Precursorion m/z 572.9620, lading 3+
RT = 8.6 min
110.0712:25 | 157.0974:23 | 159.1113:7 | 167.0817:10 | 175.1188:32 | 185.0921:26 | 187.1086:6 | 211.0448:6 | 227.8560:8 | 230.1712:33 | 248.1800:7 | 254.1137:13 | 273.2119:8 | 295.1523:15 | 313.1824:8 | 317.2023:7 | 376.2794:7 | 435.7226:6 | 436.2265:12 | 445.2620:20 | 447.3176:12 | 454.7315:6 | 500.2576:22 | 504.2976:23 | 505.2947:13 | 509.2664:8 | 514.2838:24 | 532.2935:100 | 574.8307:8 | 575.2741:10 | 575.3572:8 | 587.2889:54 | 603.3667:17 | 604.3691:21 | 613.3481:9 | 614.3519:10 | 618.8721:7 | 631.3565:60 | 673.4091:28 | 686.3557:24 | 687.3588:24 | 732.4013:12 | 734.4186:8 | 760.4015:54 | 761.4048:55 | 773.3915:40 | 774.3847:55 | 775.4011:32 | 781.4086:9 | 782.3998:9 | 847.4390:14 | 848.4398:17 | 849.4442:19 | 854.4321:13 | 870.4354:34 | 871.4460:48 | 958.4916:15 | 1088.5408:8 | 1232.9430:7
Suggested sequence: (tmt)-SAGSVESPSVSSTHR [almost certain]
Modified residues: a TMT 6/10/11-plex tag on the N-terminus
Error: +0.0 ppm
Explained intensity: 56%
Bonds covered: 11 of 14
Observed mass: 1715.864 Da
Annotation:
532.2935 b(4)
631.3565 b(5)
587.2889 y(5)
760.4015 b(6)
773.3915 y(7)
870.4354 y(8)
230.1712 cleaved tag
175.1188 y(1)
185.0921 internal SP
110.0712 immonium H
686.3557 y(6)
514.2838 b(4)-H2O
157.0974 internal SP-CO
504.2976 a(4)
500.2576 y(4)
445.2620 b(3)
603.3667 a(5)
295.1523 y(2)-NH3
847.4390 b(7)
167.0817 internal SP-H2O
613.3481 b(5)-H2O
317.2023 b(1)
159.1113 internal SV-CO
187.1086 internal SV
435.7226 y(8)^2

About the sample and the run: Sampled organism(s): Homo sapiens. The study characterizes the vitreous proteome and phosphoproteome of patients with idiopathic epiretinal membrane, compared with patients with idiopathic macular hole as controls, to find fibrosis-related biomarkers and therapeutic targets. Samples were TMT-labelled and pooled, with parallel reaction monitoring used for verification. The sample: material: vitreous humor. Proteins were cut into peptides with trypsin. These are HCD spectra acquired on Orbitrap Exploris 480.